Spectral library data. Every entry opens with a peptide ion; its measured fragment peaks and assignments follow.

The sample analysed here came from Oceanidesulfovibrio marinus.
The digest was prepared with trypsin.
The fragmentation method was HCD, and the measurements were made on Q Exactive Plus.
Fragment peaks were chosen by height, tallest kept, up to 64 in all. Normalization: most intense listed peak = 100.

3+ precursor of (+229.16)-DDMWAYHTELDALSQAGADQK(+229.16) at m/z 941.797
110.071	39	imm. H
136.076	12	imm. Y
230.170	17	cleaved tag
239.113	4	int(HT)
248.181	5	?
345.197	7	b1
376.275	28	y1
456.337	6	?
460.223	20	b2
487.306	8	y2-NH3
504.333	62	y2
560.757	7	?
574.754	28	b7(2+)
591.263	6	b3
596.266	4	?
602.278	4	?
603.266	7	?
611.281	4	?
616.273	12	b8-H2O(2+)
619.360	25	y3
625.278	29	b8(2+)
667.302	5	?
667.787	8	?
675.802	9	?
680.795	27	b9-H2O(2+)
689.800	48	b9(2+)
690.397	15	y4
732.343	5	?
737.336	5	b10-H2O(2+)
746.343	26	b10(2+)
746.416	4	?
747.418	78	y5
777.342	10	b4
794.850	17	b11-H2O(2+)
803.355	4	?
803.856	100	b11(2+)
818.456	59	y6
825.375	5	?
830.368	15	b5-H2O
839.374	90	b12(2+)
848.380	28	b5
881.919	6	?
886.908	5	b13-H2O(2+)
887.411	6	b13-H2O(2+) 13C
895.916	24	b13(2+)
907.467	4	?
929.486	11	y7-NH3
930.420	18	b14-H2O(2+)
935.789	7	parent-H2O(3+)
939.433	13	b14(2+)
946.515	19	y7
948.437	4	?
983.449	4	a6
994.455	11	b15-H2O(2+)
1003.462	11	b15(2+)
1011.443	40	b6
1016.533	4	?
1033.547	62	y8
1038.978	10	b16(2+)
1146.630	18	y9
1148.502	9	b7
1217.667	15	y10
1332.698	12	y11
1445.776	5	y12
Probability: 99%